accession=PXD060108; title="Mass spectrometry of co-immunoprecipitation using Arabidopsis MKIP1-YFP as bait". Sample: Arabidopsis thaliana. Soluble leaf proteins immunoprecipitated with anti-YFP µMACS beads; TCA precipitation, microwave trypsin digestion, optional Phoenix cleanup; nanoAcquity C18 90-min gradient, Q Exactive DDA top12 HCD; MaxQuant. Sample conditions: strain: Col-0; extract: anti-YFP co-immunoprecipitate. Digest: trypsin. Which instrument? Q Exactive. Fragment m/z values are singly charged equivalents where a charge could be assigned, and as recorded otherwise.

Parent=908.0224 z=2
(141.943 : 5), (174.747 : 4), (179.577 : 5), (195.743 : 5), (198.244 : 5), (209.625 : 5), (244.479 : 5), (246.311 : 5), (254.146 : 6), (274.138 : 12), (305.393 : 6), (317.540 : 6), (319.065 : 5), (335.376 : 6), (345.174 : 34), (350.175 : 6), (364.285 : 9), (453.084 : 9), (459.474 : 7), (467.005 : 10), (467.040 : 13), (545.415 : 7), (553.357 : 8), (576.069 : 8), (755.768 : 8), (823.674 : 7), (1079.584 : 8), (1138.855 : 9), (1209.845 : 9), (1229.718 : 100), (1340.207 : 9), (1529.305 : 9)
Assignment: SSVAIQPNLVSFIAAGLK 60%; or none of these 40%
Observed mass: 1814.030 Da
Peak annotations: 1229.718 y12, 345.174 b4, 274.138 b3, 1079.584 b11-NH3